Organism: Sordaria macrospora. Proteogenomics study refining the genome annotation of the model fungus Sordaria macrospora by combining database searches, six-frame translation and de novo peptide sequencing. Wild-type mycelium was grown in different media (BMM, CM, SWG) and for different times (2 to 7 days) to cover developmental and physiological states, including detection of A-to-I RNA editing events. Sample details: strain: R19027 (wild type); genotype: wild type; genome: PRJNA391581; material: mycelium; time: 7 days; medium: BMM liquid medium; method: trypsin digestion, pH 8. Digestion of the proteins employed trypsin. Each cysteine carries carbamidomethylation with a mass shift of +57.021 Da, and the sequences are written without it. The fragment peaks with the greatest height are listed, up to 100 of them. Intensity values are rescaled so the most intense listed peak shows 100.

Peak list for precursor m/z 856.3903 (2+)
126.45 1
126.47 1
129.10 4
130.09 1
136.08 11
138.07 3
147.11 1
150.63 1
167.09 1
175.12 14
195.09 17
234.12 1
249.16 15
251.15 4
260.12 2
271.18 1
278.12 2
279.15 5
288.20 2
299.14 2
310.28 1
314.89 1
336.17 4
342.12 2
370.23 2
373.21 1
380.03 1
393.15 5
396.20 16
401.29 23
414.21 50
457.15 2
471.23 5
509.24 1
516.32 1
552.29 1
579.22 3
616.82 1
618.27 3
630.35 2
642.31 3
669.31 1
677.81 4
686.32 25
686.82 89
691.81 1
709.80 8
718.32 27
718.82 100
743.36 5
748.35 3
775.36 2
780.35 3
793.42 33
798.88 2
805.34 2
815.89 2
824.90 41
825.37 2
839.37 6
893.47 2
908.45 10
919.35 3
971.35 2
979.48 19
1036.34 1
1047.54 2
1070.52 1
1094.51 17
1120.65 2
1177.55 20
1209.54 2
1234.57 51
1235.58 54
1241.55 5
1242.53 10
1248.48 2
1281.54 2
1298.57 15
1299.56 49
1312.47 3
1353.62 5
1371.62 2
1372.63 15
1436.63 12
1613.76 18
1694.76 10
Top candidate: YIHGM[+15.9949]DADYNDIIR
Confidence in the match: firm
Formula: C74H110N20O25S
Calculated monoisotopic mass: 1710.7672 Da
Precursor error: -0.7 ppm
Explained intensity: 48%
Bond coverage: 12 of 13
From protein: Pyruvate decarboxylase (SMACR_03488, A0A8S8ZJ11)
Residues: 486-499
Protein's organism: Sordaria macrospora
Order taken from the database: Y1-I2
What each peak is:
136.08	imm Y
175.12	y1
249.16	a2
271.18	y2-NH3
288.20	y2
342.12	internal-HGM[+15.9949]
396.20	b3-H2O
401.29	y3
414.21	b3
457.15	internal-HGM[+15.9949]D
471.23	b4
516.32	y4
618.27	b5
630.35	y5
686.32	y12-CH4SO^2+
709.80	y12-NH3^2+
718.32	y12^2+
793.42	y6
908.45	y7
979.48	y8
1094.51	y9
1177.55	y10-CH4SO
1234.57	y11-CH4SO
1235.58	y11-CH4SO iso1
1241.55	y10
1281.54	y11-NH3
1298.57	y11